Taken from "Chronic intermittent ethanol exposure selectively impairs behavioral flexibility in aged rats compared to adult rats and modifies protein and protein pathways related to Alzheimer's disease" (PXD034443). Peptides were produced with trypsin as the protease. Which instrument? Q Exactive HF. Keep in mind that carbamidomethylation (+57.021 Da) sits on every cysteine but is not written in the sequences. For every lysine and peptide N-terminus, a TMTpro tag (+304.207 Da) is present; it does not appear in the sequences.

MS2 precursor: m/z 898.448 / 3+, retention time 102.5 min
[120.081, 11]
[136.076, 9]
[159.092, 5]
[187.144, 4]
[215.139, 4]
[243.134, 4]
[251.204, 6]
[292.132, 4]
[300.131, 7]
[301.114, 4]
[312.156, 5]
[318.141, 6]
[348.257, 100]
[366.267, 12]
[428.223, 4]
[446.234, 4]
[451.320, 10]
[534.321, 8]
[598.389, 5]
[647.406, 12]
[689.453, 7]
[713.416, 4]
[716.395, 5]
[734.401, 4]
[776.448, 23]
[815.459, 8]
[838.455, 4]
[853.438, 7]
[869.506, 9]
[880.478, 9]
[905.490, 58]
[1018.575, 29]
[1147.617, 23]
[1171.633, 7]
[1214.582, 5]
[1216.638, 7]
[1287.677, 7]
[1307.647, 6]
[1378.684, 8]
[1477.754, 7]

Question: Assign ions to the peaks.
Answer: internal LT-CO at 187.144, internal LT at 215.139, internal LE at 243.134, y3-H2O at 300.131, y3-NH3 at 301.114, y3 at 318.141, b2 at 534.321, b3 at 647.406, y7 at 716.395, b4 at 776.448, b5 at 905.490, b6 at 1018.575, b7 at 1147.617, b8 at 1307.647, b9 at 1378.684, b10 at 1477.754

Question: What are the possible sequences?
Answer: TQLEELECAVVNDGDALTIQGN (0.99)